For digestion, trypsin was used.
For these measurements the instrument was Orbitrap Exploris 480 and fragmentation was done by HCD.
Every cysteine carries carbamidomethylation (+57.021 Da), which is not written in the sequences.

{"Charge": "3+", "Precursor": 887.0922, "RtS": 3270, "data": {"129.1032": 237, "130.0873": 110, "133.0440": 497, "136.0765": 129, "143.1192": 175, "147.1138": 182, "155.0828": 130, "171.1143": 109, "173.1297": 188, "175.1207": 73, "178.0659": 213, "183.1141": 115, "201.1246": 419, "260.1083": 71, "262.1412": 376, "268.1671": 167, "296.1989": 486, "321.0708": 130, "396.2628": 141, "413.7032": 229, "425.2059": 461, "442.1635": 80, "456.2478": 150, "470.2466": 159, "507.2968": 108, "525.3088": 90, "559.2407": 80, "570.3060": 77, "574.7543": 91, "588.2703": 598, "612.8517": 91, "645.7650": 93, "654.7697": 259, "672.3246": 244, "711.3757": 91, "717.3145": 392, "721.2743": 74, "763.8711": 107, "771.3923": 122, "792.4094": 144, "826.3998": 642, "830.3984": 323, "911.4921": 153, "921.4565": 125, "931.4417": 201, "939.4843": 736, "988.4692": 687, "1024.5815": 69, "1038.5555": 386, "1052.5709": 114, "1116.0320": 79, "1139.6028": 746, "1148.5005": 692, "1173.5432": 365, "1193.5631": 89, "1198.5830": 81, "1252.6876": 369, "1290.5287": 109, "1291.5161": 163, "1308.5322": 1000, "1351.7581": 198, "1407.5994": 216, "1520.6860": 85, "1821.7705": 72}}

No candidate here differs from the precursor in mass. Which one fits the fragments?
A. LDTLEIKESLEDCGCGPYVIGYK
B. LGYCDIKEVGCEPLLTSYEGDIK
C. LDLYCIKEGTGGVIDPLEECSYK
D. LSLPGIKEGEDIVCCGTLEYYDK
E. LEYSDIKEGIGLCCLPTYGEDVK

It's D: LSLPGIKEGEDIVCCGTLEYYDK. Ion matches (b and y): 1 for A, 2 for B, 1 for C, 22 for D and 1 for E.

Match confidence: 99%
Peak labels: 1308.53 y10; 1139.60 b11; 1148.50 y9; 988.47 y8; 588.27 y4; 133.04 imm(C(cam)); 296.20 b3-H2O; 425.21 y3; 201.12 b2; 717.31 y5; 262.14 y2; 1252.69 b12; 1173.54 y20²⁺; 830.40 y6; 654.77 y10²⁺; 129.10 y1-H2O; 1407.60 y11; 931.44 y7; 1351.76 b13; 173.13 a2; 147.11 y1; 143.12 int GI-CO; 268.17 int LPG; 1291.52 y10-NH3; 396.26 int PGIK; 321.07 int CC; 155.08 int PG; 136.08 imm(Y); 183.11 b2-H2O; 130.09 y1-NH3; 1290.53 y10-H2O; 171.11 int GI; 645.77 y10-H2O²⁺; 574.75 y9²⁺; 525.31 int PGIKE; 1520.69 y12; 442.16 int YYD; 570.31 b11²⁺; 1821.77 y15; 260.11 int VC; 1024.58 b10